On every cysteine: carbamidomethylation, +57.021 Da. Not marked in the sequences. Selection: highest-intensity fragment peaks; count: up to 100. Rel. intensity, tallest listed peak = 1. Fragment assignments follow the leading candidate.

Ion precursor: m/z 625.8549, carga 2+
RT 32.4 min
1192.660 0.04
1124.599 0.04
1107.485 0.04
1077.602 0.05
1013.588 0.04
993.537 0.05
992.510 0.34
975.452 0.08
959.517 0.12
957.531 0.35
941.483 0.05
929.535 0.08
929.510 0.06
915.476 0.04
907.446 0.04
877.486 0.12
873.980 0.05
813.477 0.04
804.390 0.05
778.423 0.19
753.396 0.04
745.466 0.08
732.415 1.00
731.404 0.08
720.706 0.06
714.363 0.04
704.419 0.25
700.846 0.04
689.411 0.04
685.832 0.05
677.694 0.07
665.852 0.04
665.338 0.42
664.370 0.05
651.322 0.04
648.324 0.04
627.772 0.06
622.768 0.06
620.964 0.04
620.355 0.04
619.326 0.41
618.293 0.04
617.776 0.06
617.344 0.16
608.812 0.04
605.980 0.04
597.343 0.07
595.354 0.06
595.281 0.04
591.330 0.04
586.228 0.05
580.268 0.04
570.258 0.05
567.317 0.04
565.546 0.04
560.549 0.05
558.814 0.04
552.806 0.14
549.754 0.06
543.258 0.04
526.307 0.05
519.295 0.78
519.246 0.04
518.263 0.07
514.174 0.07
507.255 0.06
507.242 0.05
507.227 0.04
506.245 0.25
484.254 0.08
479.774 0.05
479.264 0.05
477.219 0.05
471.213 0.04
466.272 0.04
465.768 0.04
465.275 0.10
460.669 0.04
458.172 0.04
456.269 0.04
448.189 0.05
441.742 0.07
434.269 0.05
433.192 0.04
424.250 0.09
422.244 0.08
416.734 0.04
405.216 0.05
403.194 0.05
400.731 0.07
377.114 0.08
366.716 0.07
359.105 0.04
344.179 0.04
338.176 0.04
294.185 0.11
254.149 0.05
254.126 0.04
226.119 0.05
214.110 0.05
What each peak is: y2 +FK (294.185), y3 +Q (422.244), y4 +P (519.295), y6 +LI (745.466), b4 (506.245), b5 +L (619.326), b6 +I (732.415), b6(2+) (366.716), b8 +PQ (957.531), b8(2+) (479.264), b9(2+) +F (552.806), y3-NH3 (405.216), a6 (704.419), a8 (929.535), precursor-NH3(2+) (617.344), int PDLIPQ (664.370)
Ranking:
1. HRPDLIPQFK	0.99
Mods: none; Formula: C58H91N17O14; Explained intensity: 43%; Cleavages seen: 6 of 9; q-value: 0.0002; Stretches of unproven order: H1-D4

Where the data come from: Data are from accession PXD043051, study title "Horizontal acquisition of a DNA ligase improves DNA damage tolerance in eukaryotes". Source species: Adineta vaga. The digestion used trypsin. Acquisition instrument: timsTOF Pro.